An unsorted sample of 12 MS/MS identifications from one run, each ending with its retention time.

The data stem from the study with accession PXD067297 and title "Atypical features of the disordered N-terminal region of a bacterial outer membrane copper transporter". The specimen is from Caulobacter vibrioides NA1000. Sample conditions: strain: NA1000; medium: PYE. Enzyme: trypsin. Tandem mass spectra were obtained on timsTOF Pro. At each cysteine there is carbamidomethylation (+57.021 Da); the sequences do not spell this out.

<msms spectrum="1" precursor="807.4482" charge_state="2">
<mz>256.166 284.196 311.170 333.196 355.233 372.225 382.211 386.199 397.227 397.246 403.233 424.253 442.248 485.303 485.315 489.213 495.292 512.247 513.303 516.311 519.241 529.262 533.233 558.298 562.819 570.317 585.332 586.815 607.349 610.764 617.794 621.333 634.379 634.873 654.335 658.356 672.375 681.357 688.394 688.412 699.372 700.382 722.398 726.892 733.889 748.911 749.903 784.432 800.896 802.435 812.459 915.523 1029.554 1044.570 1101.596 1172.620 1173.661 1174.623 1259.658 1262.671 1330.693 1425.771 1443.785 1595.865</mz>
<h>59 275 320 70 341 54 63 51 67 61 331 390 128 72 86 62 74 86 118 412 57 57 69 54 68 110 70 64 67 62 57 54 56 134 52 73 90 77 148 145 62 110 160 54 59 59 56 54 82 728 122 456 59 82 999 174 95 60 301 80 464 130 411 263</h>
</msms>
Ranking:
1. VALASAGELNTAIANAK | 99%
Assignments: y(4) 403.233 | y(5) 516.311 | y(7) 688.394 | y(8) 802.435 | y(9) 915.523 | y(10) 1044.570 | y(11) 1101.596 | y(12) 1172.620 | y(12)++ 586.815 | y(13) 1259.658 | y(14) 1330.693 | y(15) 1443.785 | y(15)++ 722.398 | b(3) 284.196 | b(4) 355.233 | b(6) 513.303 | b(7) 570.317 | b(8) 699.372 | b(9) 812.459 | y(4)-NH3 386.199 | y(8)-H2O 784.432 | y(13)-H2O++ 621.333 | y(15)-H2O 1425.771 | y(16)-H2O++ 748.911 | b(5)-H2O 424.253 | b(6)-H2O 495.292 | b(8)-H2O 681.357 | int. ALA 256.166
Elution time: 36.7 minutes

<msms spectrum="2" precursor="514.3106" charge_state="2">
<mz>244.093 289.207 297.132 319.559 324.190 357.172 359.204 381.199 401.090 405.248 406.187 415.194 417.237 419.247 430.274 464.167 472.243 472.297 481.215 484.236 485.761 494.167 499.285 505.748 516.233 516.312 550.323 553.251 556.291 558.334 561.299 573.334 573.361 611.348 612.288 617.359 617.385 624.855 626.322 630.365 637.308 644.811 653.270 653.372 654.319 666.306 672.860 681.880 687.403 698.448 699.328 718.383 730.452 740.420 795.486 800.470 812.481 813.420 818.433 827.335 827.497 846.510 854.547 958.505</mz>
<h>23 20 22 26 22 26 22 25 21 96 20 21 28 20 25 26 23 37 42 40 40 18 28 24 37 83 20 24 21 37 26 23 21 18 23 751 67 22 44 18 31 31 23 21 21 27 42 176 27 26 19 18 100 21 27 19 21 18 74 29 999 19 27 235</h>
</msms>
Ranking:
1. TVPITVEIR | 99%
Assignments: y(4) 516.312 | y(5) 617.359 | y(6) 730.452 | y(7) 827.497 | b(7) 740.420 | y(4)-NH3 499.285 | y(7)-H2O++ 405.248
Elution time: 34.7 minutes

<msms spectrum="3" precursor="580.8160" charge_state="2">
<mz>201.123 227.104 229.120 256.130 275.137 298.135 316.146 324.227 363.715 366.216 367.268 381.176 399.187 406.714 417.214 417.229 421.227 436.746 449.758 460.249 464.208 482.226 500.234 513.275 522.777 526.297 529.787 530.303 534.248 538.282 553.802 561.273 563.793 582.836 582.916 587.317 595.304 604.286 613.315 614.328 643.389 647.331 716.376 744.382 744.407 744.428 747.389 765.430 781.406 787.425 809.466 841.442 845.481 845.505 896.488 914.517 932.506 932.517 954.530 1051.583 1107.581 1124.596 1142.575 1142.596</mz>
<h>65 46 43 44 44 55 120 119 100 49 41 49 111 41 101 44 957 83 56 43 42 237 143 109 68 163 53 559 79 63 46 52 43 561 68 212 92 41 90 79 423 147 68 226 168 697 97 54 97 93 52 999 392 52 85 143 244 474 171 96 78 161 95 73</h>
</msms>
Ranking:
1. DLSTTILNAGR | 99%
Assignments: y(4) 417.214 | y(5) 530.303 | y(6) 643.389 | y(7) 744.428 | y(8) 845.481 | y(9) 932.517 | b(2) 229.120 | b(3) 316.146 | b(7) 744.407 | y(5)-NH3 513.275 | y(7)-H2O++ 363.715 | y(9)-H2O 914.517 | b(3)-H2O 298.135 | b(4)-H2O 399.187 | b(5)-H2O 500.234 | b(6)-H2O 613.315 | b(8)-NH3 841.442 | a(2) 201.123
Elution time: 37.9 minutes

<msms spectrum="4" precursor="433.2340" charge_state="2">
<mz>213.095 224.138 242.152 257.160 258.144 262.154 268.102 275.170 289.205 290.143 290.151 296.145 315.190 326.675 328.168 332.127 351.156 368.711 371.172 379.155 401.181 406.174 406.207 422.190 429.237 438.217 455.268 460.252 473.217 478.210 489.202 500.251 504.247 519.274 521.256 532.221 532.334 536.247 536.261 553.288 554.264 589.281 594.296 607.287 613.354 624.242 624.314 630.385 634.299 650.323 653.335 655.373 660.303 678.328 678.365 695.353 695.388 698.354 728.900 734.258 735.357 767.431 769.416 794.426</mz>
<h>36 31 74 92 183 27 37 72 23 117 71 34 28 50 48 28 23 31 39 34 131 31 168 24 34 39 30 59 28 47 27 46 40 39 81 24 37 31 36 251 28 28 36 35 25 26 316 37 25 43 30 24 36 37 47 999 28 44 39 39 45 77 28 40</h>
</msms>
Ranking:
1. AVAAFMQK | 99%
Assignments: y(2) 275.170 | y(3) 406.207 | y(4) 553.288 | y(5) 624.314 | y(6) 695.353 | y(7) 794.426 | b(3) 242.152 | b(5) 460.252 | y(2)-H2O 257.160 | y(2)-NH3 258.144 | y(4)-NH3 536.247 | y(5)-NH3 607.287 | y(6)-NH3 678.328 | b(3)-H2O 224.138 | int. AAF 290.151 | int. AFMQ 478.210
Elution time: 23.6 minutes

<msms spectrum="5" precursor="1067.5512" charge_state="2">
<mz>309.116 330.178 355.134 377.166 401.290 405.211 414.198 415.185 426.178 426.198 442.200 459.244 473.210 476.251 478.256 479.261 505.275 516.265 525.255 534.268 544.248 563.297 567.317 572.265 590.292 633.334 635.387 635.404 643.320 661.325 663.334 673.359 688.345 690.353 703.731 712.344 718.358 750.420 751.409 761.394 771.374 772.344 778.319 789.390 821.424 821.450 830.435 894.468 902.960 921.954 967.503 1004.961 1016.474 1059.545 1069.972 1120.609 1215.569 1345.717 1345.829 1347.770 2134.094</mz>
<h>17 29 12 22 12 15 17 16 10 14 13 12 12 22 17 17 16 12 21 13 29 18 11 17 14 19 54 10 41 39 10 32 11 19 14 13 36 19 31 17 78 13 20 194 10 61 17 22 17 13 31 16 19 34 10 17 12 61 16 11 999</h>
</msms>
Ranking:
1. VTFQGGAGAPEAQVADYALLR | 99%
Assignments: y(3) 401.290 | y(5) 635.387 | y(6) 750.420 | y(7) 821.450 | y(12) 1345.717 | y(12)++ 673.359 | y(19)++ 967.503 | b(4) 476.251 | b(6) 590.292 | b(7) 661.325 | b(8) 718.358 | b(9) 789.390 | y(17)-NH3++ 821.424 | b(3)-H2O 330.178 | b(7)-H2O 643.320 | b(9)-H2O 771.374 | a(7) 633.334 | a(8) 690.353 | a(9) 761.394 | p 2134.094 | int. QVAD 414.198 | int. PEAQ 426.198
Elution time: 44.3 minutes

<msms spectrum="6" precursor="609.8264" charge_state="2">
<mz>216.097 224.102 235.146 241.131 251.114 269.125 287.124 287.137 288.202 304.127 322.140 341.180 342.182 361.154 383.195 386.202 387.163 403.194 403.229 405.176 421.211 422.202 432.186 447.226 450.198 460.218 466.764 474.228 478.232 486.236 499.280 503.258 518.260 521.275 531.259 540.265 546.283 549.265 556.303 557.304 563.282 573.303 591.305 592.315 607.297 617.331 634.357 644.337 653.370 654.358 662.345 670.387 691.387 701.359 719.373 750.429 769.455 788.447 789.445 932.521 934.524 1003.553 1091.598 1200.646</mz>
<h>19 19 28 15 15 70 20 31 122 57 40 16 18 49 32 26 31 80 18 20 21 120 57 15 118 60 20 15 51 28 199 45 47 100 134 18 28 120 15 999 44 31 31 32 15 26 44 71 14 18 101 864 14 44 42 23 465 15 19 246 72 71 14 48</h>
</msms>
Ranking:
1. GASAYVLGPDLR | 99%
Assignments: y(2) 288.202 | y(3) 403.229 | y(5) 557.304 | y(6) 670.387 | y(7) 769.455 | y(8) 932.521 | y(8)++ 466.764 | y(9) 1003.553 | b(3) 216.097 | b(4) 287.137 | b(5) 450.198 | b(6) 549.265 | b(7) 662.345 | b(8) 719.373 | y(3)-NH3 386.202 | b(4)-H2O 269.125 | b(5)-H2O 432.186 | b(6)-H2O 531.259 | b(7)-H2O 644.337 | b(8)-H2O 701.359 | a(5) 422.202 | a(6) 521.275 | a(7) 634.357 | int. SAY-H2O 304.127 | int. SAY 322.140 | int. SAYV 421.211
Elution time: 34.6 minutes

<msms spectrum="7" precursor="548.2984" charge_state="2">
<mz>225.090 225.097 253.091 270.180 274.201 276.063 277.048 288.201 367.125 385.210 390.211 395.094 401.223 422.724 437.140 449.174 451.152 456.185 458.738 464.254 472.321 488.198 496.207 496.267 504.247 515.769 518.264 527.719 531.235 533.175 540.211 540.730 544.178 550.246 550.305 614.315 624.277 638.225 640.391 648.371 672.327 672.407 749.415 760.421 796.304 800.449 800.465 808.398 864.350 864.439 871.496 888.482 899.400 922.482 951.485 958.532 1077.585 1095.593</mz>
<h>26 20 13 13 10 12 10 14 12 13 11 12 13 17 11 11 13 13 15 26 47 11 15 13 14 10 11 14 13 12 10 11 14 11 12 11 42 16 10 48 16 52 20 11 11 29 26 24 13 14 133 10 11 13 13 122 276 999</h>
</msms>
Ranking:
1. HSAQAEAILR | 99%
Assignments: y(2) 288.201 | y(4) 472.321 | y(6) 672.407 | y(7) 800.465 | y(8) 871.496 | y(9) 958.532 | b(2) 225.097 | b(6) 624.277 | b(8) 808.398 | p 1095.593
Elution time: 17.3 minutes

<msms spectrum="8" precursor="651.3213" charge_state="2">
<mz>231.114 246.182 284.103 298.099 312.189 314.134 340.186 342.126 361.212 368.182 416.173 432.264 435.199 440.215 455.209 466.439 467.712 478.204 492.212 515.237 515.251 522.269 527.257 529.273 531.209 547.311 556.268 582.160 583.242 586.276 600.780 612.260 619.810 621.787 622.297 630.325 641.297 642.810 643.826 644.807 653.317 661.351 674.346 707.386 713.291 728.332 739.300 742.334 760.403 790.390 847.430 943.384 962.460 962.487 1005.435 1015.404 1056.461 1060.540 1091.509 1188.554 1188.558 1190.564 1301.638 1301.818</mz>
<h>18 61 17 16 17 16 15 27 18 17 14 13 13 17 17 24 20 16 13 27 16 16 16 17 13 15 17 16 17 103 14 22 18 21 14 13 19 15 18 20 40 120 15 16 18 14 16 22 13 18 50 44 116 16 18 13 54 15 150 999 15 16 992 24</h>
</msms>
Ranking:
1. LPEDWTQADVK | 99%
Assignments: y(2) 246.182 | y(3) 361.212 | y(6) 661.351 | y(7) 847.430 | y(8) 962.460 | y(9) 1091.509 | y(10) 1188.554 | b(3) 340.186 | b(4) 455.209 | b(5) 641.297 | b(6) 742.334 | b(9) 1056.461 | y(10)-NH3++ 586.276 | a(3) 312.189 | p-NH3++ 642.810 | p 1301.638
Elution time: 30.0 minutes

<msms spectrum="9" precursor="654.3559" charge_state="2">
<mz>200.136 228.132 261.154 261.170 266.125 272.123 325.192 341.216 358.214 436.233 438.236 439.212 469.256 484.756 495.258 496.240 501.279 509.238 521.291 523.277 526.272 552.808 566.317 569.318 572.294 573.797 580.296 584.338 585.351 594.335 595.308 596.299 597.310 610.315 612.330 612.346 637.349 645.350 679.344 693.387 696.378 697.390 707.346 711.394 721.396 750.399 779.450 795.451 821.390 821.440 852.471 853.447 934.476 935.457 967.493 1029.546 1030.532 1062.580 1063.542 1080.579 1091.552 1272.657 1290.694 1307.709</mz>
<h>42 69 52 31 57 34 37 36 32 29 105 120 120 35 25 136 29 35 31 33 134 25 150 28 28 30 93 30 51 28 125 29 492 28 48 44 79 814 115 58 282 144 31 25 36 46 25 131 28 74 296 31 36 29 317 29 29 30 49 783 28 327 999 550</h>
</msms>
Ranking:
1. QVLDGVVAGHANK | 99%
Assignments: y(2) 261.154 | y(4) 469.256 | y(5) 526.272 | y(6) 597.310 | y(7) 696.378 | y(8) 795.451 | y(9) 852.471 | y(10) 967.493 | y(11) 1080.579 | b(2) 228.132 | b(3) 341.216 | b(6) 612.330 | b(7) 711.394 | y(5)-NH3 509.238 | y(7)-NH3 679.344 | y(11)-H2O 1062.580 | y(11)-NH3 1063.542 | b(4)-H2O 438.236 | b(4)-NH3 439.212 | b(5)-H2O 495.258 | b(5)-NH3 496.240 | b(6)-H2O 594.335 | b(6)-NH3 595.308 | b(7)-H2O 693.387 | b(9)-H2O 821.440 | b(11)-H2O 1029.546 | b(11)-NH3 1030.532 | b(12)-H2O++ 572.294 | a(2) 200.136 | a(6) 584.338 | p-H2O++ 645.350 | p 1307.709 | int. AGH 266.125 | int. DGV 272.123
Elution time: 21.0 minutes

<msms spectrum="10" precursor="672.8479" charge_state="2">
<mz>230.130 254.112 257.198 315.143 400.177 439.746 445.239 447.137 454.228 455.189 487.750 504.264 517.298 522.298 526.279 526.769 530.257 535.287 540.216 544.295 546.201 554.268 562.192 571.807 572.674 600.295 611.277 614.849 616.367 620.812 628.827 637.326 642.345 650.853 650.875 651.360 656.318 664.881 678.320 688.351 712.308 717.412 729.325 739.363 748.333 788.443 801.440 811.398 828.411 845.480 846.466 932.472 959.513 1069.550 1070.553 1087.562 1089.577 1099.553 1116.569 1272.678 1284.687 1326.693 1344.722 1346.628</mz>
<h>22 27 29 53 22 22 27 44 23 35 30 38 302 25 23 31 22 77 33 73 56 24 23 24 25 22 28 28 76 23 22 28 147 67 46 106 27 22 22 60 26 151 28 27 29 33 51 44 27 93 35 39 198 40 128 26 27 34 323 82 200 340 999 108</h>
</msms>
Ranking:
1. AWQNGATVPSSVK | 99%
Assignments: y(5) 517.298 | y(6) 616.367 | y(7) 717.412 | y(8) 788.443 | y(9) 845.480 | y(10) 959.513 | y(11) 1087.562 | y(11)++ 544.295 | y(12)++ 637.326 | b(7) 729.325 | b(8) 828.411 | y(11)-H2O 1069.550 | y(11)-NH3 1070.553 | y(11)-H2O++ 535.287 | y(12)-NH3++ 628.827 | b(5)-NH3 540.216 | b(7)-NH3 712.308 | a(2) 230.130
Probably co-isolated: SDDEVIFQHTR (2+, m/z 673.82): b(4) 447.137 | b(5) 546.201 | y(5) 688.351 | y(6) 801.440
Elution time: 23.9 minutes

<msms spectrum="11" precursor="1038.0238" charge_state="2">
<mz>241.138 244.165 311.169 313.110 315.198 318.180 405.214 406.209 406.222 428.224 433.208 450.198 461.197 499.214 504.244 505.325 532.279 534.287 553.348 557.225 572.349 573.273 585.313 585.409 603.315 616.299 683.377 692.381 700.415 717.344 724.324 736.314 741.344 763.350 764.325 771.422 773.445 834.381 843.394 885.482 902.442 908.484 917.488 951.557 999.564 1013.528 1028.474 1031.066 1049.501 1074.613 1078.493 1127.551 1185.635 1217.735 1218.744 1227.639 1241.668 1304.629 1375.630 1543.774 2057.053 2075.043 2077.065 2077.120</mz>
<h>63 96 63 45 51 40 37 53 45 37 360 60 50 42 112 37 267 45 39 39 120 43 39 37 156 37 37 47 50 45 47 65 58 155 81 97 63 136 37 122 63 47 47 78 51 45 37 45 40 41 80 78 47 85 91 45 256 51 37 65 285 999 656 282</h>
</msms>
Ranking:
1. VDAFVACAGWLNAQGLSAPK | 99%
Assignments: y(2) 244.165 | y(3) 315.198 | y(6) 572.349 | y(8) 771.422 | y(9) 885.482 | y(12) 1241.668 | y(15) 1543.774 | b(4) 433.208 | b(5) 532.279 | b(6) 603.315 | b(7) 763.350 | b(8) 834.381 | b(12) 1304.629 | b(13) 1375.630 | y(7)-NH3 683.377 | b(6)-H2O 585.313 | a(4) 405.214 | p 2075.043 | int. AFV 318.180
Elution time: 48.5 minutes

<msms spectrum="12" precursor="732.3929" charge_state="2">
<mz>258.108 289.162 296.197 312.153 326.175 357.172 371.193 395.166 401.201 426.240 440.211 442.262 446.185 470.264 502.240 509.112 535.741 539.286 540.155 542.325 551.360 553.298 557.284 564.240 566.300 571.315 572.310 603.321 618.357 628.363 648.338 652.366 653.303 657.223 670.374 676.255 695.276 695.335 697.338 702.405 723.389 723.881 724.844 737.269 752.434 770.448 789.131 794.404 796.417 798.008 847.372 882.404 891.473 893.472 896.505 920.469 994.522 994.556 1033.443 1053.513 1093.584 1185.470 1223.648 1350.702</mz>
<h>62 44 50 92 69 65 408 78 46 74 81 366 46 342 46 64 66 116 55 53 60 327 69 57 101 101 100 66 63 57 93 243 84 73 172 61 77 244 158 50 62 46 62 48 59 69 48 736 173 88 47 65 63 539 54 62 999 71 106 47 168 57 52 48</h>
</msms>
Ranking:
1. LGAEVTVVEYLDR | 99%
Assignments: y(4) 566.300 | y(5) 695.335 | y(6) 794.404 | y(7) 893.472 | y(8) 994.522 | y(9) 1093.584 | y(12) 1350.702 | b(4) 371.193 | b(5) 470.264 | b(6) 571.315 | b(7) 670.374 | b(6)-H2O 553.298 | b(7)-H2O 652.366 | p-H2O++ 723.389 | p-NH3++ 723.881 | int. GAE 258.108 | int. AEVT 401.201
Elution time: 44.2 minutes